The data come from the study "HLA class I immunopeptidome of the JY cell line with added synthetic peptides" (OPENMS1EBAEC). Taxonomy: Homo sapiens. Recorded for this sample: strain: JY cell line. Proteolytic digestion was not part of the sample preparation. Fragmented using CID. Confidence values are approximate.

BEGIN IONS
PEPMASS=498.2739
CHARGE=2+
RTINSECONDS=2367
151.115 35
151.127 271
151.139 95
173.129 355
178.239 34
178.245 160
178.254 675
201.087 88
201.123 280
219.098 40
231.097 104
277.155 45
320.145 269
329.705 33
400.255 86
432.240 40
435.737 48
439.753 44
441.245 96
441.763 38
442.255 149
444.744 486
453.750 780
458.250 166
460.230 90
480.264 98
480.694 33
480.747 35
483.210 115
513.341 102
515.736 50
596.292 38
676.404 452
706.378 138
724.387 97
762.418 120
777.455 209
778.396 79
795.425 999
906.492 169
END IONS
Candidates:
- SLAKIYTEA (99%)
Mods: none | Molecular formula: C45H74N10O15 | Precursor mass error: -0.3 ppm | Bond coverage: 7 of 8 | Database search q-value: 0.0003 | Source protein: Histone H1.10 (H1-10, Q92522) | Residues: 66-74 | Taxon: Homo sapiens | Observed mass: 994.533 Da
Matched peaks:
795.425 y7+
453.750 b8++
444.744 b8-H2O++
676.404 b6+
173.129 a2+
201.123 b2+
320.145 y3+
777.455 b7+
906.492 b8+
706.378 y6-H2O+
483.210 y4+
231.097 internal TE
513.341 b5+
724.387 y6+
201.087 y2-H2O+
400.255 b4+
778.396 y7-NH3+
277.155 internal IY
219.098 y2+
596.292 y5+